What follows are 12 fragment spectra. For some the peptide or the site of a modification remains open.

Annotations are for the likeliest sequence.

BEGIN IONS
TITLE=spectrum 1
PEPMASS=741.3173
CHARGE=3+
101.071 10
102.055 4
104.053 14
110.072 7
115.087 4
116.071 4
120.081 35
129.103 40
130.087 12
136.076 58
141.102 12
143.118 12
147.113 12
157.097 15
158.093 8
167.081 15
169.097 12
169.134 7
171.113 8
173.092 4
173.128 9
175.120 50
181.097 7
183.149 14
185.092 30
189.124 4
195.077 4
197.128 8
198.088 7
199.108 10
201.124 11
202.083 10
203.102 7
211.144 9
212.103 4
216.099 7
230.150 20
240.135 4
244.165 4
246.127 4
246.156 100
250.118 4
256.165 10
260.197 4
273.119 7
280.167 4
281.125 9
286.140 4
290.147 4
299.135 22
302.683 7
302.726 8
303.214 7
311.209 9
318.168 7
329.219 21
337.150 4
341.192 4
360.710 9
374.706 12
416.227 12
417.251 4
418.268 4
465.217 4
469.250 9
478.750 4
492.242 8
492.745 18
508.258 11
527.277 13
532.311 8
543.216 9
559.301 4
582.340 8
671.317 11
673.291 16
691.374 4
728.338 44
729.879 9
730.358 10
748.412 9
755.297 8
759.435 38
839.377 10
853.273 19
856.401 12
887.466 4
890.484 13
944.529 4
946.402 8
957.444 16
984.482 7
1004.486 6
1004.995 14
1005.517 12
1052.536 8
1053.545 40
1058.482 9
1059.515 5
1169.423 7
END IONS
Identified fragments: immonium E (102.055), immonium M (104.053), y1-H2O+ (129.103), y1-NH3+ (130.087), immonium Y (136.076), y1+ (147.113), y4-NH3++ (201.124), y2+ (260.197), int. NSA (273.119), int. PSN-H2O (281.125), int. TPS (286.140), int. PSN (299.135), y4+ (418.268), y10++ (527.277), y5+ (532.311), b5-H3PO4+ (543.216), y8+ (759.435), b7-H2O+ (853.273), y9+ (890.484), y10+ (1053.545), b10+ (1169.423)
Best match: S[Phospho]RDSDETPSNYMGGINSALK
Conf.: low
Other candidates: SRDSDET[Phospho]PSNYMGGINSALK - very low; SRDS[Phospho]DETPSNYMGGINSALK - very low
The doubt is over which residue is modified.

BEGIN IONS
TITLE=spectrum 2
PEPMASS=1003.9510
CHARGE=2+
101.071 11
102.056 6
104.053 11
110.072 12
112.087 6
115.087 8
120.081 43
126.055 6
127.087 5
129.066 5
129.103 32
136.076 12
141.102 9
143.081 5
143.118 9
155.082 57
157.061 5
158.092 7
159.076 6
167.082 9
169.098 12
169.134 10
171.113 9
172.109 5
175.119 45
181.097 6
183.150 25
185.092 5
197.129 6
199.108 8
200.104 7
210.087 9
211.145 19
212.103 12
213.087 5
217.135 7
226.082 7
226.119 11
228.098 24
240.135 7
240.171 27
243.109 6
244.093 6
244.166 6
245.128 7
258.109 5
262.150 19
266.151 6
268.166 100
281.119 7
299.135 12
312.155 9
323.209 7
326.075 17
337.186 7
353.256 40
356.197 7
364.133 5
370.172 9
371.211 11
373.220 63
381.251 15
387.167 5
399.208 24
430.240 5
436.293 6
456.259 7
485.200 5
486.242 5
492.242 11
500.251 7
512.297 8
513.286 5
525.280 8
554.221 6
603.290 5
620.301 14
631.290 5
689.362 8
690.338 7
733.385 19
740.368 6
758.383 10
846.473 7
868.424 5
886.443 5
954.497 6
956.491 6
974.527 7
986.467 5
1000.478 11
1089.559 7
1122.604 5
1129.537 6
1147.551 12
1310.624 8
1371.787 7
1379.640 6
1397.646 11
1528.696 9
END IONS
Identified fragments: immonium Q (101.071), immonium M (104.053), immonium R-NH3 (112.087), immonium F (120.081), immonium Y (136.076), y1-NH3+ (158.092), y1+ (175.119), a2+ (183.150), b2+ (211.145), a3+ (240.171), b3+ (268.166), a4+ (353.256), y3-NH3+ (356.197), y3+ (373.220), b4+ (381.251), int. PGIM (399.208), y4-H2O+ (456.259), int. PGIMS (486.242), b5+ (512.297), y7+ (689.362), y8-H3PO4+ (758.383), y9-H3PO4+ (886.443), y10-H3PO4+ (1000.478), y11-H3PO4+ (1147.551), y12-H3PO4+ (1310.624), y13-H3PO4+ (1397.646), y14-H3PO4+ (1528.696)
Best match: LPGIMSYFNQS[Phospho]GASTPTR
Conf.: moderate
Other candidates: LPGIMSYFNQSGAST[Phospho]PTR - very low
The doubt is over which residue is modified.

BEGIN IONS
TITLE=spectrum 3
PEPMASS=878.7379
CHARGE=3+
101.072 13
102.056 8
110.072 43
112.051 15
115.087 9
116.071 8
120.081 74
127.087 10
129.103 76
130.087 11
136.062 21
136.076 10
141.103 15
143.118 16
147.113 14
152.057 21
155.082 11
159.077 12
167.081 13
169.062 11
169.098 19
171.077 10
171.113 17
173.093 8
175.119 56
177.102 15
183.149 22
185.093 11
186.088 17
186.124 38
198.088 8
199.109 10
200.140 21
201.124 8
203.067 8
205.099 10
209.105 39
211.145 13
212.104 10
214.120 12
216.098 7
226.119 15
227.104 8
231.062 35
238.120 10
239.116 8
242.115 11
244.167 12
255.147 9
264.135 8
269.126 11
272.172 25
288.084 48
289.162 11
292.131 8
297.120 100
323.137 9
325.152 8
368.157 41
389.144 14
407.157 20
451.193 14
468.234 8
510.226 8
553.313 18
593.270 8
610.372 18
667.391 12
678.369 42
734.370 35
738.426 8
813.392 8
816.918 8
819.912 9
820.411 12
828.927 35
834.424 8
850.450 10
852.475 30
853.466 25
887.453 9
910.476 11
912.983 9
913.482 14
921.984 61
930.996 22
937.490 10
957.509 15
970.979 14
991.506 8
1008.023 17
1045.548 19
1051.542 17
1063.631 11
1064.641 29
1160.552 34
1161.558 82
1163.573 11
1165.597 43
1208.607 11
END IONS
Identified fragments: immonium F (120.081), y1+ (175.119), a2+ (203.067), int. AGP (226.119), b2+ (231.062), b3+ (288.084), int. GFS (292.131), int. DGFS (407.157), y6+ (610.372), y7+ (667.391), y8+ (738.426), y18-H3PO4++ (816.918), y9+ (852.475), y20-H3PO4++ (921.984), y21-H3PO4++ (957.509), y20++ (970.979), y22-H3PO4++ (1008.023), y23-H3PO4++ (1051.542), y12+ (1165.597)
Best match: DDGFSTAPIGGGRGT[Phospho]PTDNAGPPGAIR
Conf.: very high
Elemental formula: C107H169N34O42P; Mass error: +1.8 ppm; Bonds covered: 9 of 26

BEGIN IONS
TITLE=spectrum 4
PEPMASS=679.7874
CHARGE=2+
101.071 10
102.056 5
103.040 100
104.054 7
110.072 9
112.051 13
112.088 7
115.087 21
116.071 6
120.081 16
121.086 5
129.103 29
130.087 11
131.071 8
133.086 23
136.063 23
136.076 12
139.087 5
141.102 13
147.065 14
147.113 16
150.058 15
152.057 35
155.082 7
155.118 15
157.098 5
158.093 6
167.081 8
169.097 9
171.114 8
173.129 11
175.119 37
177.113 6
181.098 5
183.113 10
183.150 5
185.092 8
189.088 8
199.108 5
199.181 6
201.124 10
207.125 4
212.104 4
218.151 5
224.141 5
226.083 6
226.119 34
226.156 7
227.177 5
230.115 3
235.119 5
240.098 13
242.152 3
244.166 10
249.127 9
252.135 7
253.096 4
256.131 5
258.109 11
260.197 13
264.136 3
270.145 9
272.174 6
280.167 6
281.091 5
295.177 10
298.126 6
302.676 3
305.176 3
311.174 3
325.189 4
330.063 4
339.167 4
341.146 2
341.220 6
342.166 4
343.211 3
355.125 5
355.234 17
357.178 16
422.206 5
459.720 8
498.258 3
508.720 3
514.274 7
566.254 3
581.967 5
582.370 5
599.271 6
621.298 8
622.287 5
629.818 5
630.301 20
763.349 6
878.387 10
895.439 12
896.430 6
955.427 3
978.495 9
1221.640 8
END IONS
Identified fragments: y1-H2O+ (129.103), y1-NH3+ (130.087), y1+ (147.113), b2-H3PO4+ (183.113), a2+ (253.096), y2+ (260.197), b3-H3PO4+ (270.145), b2+ (281.091), b5-H3PO4+ (498.258), y7+ (763.349), y8+ (878.387)
Best match: S[Phospho]LSLDSADDDLK
Conf.: low
Other candidates: SLS[Phospho]LDSADDDLK - low
The doubt is over which residue is modified.

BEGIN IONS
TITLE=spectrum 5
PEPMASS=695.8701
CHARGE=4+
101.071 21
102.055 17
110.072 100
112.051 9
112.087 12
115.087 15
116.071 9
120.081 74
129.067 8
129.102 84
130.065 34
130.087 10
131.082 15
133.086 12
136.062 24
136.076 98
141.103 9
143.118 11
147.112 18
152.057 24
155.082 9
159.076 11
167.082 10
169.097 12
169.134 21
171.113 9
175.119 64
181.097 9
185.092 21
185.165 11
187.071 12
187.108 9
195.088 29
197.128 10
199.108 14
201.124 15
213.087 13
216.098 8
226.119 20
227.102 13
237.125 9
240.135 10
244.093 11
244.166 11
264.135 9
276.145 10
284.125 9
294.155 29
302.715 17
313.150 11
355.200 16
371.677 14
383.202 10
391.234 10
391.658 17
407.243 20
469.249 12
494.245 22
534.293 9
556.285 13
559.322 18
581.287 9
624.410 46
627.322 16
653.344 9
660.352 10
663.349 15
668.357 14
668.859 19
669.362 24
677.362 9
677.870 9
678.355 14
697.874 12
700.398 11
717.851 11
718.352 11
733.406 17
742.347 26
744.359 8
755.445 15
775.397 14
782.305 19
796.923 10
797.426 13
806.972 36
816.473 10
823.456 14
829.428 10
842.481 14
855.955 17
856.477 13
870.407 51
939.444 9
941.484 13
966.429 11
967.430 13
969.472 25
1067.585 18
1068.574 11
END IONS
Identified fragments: immonium Q (101.071), immonium H (110.072), immonium R-NH3 (112.087), a2+ (131.082), b2+ (159.076), y1+ (175.119), b4-H2O+ (355.200), y10++ (534.293), y5+ (559.322), y7+ (755.445), y8+ (842.481), y10+ (1067.585)
Best match: SATLDAASKRPVIS[Phospho]HVPQSPVPSSIR
Conf.: very low
Other candidates: SAT[Phospho]LDAASKRPVISHVPQSPVPSSIR - very low; S[Phospho]ATLDAASKRPVISHVPQSPVPSSIR - very low; SATLDAAS[Phospho]KRPVISHVPQSPVPSSIR - very low
The doubt is over which residue is modified.

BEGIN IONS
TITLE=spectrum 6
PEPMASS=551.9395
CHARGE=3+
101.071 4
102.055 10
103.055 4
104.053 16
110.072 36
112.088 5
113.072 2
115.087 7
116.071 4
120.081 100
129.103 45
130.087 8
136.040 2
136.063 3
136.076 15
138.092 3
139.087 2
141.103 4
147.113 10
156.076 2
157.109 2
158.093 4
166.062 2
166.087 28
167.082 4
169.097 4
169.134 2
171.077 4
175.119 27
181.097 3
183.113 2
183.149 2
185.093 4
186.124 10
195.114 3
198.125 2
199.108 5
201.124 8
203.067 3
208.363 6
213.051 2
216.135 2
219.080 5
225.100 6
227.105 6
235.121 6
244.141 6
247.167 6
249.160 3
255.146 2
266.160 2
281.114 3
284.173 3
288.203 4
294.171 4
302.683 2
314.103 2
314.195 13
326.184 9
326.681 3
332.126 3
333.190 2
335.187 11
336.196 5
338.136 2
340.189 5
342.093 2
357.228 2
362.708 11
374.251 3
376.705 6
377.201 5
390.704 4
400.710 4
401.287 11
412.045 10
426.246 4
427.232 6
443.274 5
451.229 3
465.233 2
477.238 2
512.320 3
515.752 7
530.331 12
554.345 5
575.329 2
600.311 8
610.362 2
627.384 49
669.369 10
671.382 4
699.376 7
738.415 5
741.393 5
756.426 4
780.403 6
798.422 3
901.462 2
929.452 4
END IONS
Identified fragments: immonium E (102.055), immonium M (104.053), immonium R-NH3 (112.088), y1-H2O+ (157.109), y1-NH3+ (158.093), y1+ (175.119), b2+ (244.141), y2+ (288.203), y5++ (314.195), b6-H3PO4++ (335.187), int. PEL (340.189), b3+ (357.228), b7-H3PO4++ (400.710), y3+ (401.287), b4-H3PO4+ (426.246), b8-H3PO4++ (465.233), y4-H2O+ (512.320), y4+ (530.331), b5-H3PO4+ (554.345), y10-H3PO4++ (600.311), y5-NH3+ (610.362), y5+ (627.384), b6-H3PO4+ (669.369), y6-H2O+ (738.415), y6+ (756.426), b8-H3PO4+ (929.452)
Best match: SRIS[Phospho]KDMEPELLR
Conf.: very high
Elemental formula: C66H117N20O25PS; Mass error: +0.6 ppm; Bonds covered: 8 of 12

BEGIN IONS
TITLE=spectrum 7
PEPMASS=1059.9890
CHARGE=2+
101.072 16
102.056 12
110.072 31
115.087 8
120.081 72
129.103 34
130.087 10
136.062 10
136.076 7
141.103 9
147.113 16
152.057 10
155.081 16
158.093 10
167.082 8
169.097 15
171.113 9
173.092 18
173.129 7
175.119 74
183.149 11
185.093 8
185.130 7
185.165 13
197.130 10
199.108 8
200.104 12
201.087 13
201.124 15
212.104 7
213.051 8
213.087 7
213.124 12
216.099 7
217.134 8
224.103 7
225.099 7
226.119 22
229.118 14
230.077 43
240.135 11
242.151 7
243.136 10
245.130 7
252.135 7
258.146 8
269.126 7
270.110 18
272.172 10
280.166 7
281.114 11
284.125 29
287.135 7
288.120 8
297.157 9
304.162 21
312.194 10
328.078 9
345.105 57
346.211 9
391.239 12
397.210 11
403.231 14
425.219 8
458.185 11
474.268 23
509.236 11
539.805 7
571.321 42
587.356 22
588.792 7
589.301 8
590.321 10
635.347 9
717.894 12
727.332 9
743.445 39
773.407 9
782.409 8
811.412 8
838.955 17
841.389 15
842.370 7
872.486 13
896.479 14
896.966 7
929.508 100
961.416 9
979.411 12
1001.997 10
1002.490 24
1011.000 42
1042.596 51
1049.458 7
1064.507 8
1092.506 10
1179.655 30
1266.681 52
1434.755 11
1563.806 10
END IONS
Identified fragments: immonium E (102.056), immonium H (110.072), y1-NH3+ (158.093), int. LG (171.113), y1+ (175.119), int. LA (185.130), int. DL-CO (201.124), b2-NH3+ (213.051), int. SH (225.099), int. DL (229.118), b2+ (230.077), int. LE (243.136), y2-NH3+ (287.135), y2+ (304.162), b3-NH3+ (328.078), b3+ (345.105), y3+ (403.231), b4+ (458.185), y4+ (474.268), y5+ (587.356), y11++ (590.321), y14-H3PO4++ (717.894), y7+ (743.445), y15-H3PO4++ (782.409), y16-H3PO4++ (838.955), y8+ (872.486), y17-H3PO4++ (896.479), y9+ (929.508), b9-H3PO4+ (979.411), p-H3PO4++ (1011.000), y10+ (1042.596), b10-H3PO4+ (1092.506), y11+ (1179.655), y12+ (1266.681), y14-H3PO4+ (1434.755), y15-H3PO4+ (1563.806)
Best match: NDDLES[Phospho]VSHLGEGVLAVER
Conf.: very high
Elemental formula: C85H140N25O36P; Mass error: +0.2 ppm; Bonds covered: 14 of 18

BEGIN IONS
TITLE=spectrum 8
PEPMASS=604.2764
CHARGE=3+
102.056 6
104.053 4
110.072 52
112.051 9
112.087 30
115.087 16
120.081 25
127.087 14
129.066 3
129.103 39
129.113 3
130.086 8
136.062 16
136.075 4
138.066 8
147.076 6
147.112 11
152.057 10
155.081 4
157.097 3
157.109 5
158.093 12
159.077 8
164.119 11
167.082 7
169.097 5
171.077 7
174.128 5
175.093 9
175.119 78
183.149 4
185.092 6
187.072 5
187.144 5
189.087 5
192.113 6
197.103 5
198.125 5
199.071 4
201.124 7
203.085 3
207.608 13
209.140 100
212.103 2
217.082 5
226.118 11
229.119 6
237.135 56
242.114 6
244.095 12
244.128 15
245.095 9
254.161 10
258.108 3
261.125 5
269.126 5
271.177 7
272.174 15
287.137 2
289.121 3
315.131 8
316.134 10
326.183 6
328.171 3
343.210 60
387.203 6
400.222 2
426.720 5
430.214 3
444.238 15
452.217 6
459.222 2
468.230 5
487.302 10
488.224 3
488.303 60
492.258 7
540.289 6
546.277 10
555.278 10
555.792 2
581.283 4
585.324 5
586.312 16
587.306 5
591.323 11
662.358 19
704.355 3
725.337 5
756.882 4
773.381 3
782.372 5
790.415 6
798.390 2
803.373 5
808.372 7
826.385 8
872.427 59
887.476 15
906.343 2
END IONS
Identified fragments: immonium R-NH3 (112.087), immonium R (129.113), y1-H2O+ (157.109), y1-NH3+ (158.093), y1+ (175.119), b2-NH3+ (197.103), y7-NH3++ (387.203), y8++ (444.238), b6-H3PO4+ (581.283), y5+ (591.323), y6+ (662.358), b8-H3PO4+ (725.337), y7+ (790.415), b9-H3PO4+ (826.385), y8+ (887.476), b9-H2O+ (906.343)
Best match: GRPS[Phospho]SNSGTPQASSNKR
Conf.: very low
Other candidates: GRPSS[Phospho]NSGTPQASSNKR - very low; GRPSSNS[Phospho]GTPQASSNKR - very low; GRPSSNSGT[Phospho]PQASSNKR - very low
The doubt is over which residue is modified.

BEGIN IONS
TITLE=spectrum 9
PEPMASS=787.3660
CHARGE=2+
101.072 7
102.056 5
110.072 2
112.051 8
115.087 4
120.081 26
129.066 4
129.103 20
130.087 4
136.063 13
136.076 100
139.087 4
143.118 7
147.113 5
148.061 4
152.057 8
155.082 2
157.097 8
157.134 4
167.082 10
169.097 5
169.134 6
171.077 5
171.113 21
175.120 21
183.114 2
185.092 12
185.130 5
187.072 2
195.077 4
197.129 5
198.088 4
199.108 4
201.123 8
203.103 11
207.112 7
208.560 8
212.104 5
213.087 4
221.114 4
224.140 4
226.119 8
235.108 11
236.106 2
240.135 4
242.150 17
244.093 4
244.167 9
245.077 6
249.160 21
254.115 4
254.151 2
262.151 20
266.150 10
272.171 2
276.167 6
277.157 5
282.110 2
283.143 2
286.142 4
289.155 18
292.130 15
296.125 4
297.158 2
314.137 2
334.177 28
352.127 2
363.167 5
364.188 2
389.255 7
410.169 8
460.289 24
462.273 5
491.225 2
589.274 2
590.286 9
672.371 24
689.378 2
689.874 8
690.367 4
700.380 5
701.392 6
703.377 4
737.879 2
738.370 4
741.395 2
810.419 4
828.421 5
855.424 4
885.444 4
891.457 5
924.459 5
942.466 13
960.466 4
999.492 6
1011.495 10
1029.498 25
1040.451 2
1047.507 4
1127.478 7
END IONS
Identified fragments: immonium Y (136.076), a2+ (143.118), b2+ (171.113), y1+ (175.120), y2+ (276.167), b3+ (334.177), int. YIS (364.188), y3+ (389.255), y4+ (460.289), y6+ (672.371), y7-H3PO4+ (741.395), y8-H3PO4+ (828.421), y9-H3PO4+ (885.444), y10-H3PO4+ (942.466), y11-H3PO4+ (1029.498), y10+ (1040.451), y11+ (1127.478)
Best match: VAYISGGSS[Phospho]PDALTR
Conf.: high
Other candidates: VAYISGGS[Phospho]SPDALTR - very low
The doubt is over which residue is modified.
Elemental formula: C64H105N18O26P; Mass error: -0.7 ppm; Bonds covered: 9 of 14

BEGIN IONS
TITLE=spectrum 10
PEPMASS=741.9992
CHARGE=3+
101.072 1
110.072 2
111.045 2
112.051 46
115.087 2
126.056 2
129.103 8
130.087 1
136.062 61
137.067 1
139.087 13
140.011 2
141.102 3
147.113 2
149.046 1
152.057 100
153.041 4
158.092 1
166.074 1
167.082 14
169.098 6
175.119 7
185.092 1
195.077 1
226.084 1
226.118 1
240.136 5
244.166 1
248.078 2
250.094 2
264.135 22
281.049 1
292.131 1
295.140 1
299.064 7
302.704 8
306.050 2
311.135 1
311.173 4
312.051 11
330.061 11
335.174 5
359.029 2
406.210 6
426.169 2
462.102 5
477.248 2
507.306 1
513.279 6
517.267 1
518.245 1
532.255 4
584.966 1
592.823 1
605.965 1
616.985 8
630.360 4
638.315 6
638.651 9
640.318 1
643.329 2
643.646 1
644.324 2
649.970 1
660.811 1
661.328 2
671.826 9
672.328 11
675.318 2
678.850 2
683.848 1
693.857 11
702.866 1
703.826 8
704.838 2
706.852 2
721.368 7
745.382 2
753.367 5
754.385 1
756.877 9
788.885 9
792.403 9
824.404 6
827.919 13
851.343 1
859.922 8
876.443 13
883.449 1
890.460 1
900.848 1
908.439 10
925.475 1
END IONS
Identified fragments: y1-NH3+ (158.092), y1+ (175.119), b4-H3PO4+ (311.135), y5+ (513.279), y21+++ (638.315), y21+++ iso1 (638.651), y15-CH4SO++ (671.826), y15-CH4SO++ iso1 (672.328), y14++ (675.318), y15++ (703.826), y16-CH4SO++ (721.368), y16++ (753.367), y17++ (788.885), y18-CH4SO++ (792.403), y18++ (824.404), y19-CH4SO++ (827.919), y19++ (859.922), y20-CH4SO++ (876.443), y9-NH3+ (883.449), y20++ (908.439)
Best match: GSS[Phospho]PPAAAVGGSSAM[Oxidation]GSSRPPSGR
Conf.: moderate
Other candidates: GS[Phospho]SPPAAAVGGSSAM[Oxidation]GSSRPPSGR - very low
The doubt is over which residue is modified.

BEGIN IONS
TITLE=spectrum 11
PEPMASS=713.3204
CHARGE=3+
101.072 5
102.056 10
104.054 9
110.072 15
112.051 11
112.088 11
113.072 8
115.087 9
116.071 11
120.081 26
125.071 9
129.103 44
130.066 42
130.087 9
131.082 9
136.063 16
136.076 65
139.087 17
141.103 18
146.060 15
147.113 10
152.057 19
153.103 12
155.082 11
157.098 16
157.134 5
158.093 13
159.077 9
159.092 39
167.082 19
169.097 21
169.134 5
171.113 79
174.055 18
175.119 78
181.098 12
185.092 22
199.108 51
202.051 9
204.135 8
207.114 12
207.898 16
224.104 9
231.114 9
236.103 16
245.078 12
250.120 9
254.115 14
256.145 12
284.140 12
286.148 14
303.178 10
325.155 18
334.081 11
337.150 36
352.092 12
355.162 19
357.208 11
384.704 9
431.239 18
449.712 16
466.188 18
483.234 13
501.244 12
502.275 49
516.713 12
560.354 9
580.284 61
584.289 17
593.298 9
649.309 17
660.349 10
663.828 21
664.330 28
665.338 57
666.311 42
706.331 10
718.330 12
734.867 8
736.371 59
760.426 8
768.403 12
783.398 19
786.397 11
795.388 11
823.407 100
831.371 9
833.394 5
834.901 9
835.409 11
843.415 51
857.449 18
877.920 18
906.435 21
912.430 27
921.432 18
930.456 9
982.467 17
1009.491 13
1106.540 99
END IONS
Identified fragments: immonium Q (101.072), immonium R-NH3 (112.088), int. SA-CO (131.082), immonium Y (136.076), int. PS-CO (157.098), y1-NH3+ (158.093), int. SA (159.077), immonium W (159.092), int. PS-H2O (167.082), a2+ (171.113), y1+ (175.119), b2-H2O+ (181.098), int. PS (185.092), b2+ (199.108), int. PW-CO (256.145), int. PW (284.140), y2-NH3+ (286.148), y2+ (303.178), int. PSS[Phospho]-H2O (334.081), int. PSS[Phospho] (352.092), b4-H3PO4+ (355.162), y3+ (431.239), int. PRND (483.234), y4+ (502.275), b9++ (516.713), int. PPRND (580.284), y5+ (665.338), y6+ (736.371), y7+ (823.407), y14-NH3++ (834.901), y14-NH3++ iso1 (835.409), y14++ (843.415), y15-H3PO4++ (877.920), y16-H3PO4++ (921.432), y8+ (1009.491), y9+ (1106.540)
Best match: TPSS[Phospho]PPRNDPWSAYAQQR
Conf.: high
Elemental formula: C89H133N28O32P; Mass error: +0.7 ppm; Bonds covered: 11 of 17

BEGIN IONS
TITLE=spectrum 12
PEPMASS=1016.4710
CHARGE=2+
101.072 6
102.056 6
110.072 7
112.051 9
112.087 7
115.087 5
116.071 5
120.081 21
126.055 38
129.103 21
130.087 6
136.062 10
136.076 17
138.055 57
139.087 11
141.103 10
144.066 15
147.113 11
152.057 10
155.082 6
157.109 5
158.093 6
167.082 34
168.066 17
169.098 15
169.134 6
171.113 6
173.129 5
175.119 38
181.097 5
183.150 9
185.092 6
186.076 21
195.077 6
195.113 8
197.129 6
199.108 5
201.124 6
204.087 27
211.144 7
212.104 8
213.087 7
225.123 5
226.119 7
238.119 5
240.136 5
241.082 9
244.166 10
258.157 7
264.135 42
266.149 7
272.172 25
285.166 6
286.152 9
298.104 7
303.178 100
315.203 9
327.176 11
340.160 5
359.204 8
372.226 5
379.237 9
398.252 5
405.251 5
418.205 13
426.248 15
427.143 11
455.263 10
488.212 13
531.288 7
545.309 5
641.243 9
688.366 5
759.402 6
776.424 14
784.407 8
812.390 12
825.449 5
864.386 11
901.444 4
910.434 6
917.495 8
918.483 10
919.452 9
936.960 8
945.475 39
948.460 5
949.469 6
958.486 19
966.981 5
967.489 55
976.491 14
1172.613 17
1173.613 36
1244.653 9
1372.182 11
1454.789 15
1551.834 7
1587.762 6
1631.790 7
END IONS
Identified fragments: immonium Q (101.072), immonium E (102.056), immonium R-NH3 (112.087), immonium Y (136.076), y1-H2O+ (157.109), y1-NH3+ (158.093), y1+ (175.119), b2+ (258.157), y2-H2O+ (285.166), y2-NH3+ (286.152), y2+ (303.178), b3-H2O+ (327.176), y3+ (418.205), b4-H2O+ (426.248), b5+ (531.288), y7+ (864.386), p-H3PO4++ (967.489), b15-H3PO4+ (1631.790)
Best match: RTSVSTIET[Phospho]LPAYDDQR
Conf.: low
Other candidates: RTSVST[Phospho]IETLPAYDDQR - very low; RTS[Phospho]VSTIETLPAYDDQR - very low
The doubt is over which residue is modified.

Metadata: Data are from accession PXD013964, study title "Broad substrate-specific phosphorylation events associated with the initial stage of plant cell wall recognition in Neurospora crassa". The sample analysed here came from Neurospora crassa. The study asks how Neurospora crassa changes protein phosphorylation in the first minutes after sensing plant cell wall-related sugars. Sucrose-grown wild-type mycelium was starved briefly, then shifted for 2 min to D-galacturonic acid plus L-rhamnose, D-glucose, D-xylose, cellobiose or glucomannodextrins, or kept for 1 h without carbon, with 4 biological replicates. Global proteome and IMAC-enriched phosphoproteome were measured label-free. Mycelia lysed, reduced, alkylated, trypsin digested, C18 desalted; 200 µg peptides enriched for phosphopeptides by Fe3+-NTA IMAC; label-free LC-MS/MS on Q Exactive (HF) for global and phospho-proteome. Digestion protease: trypsin.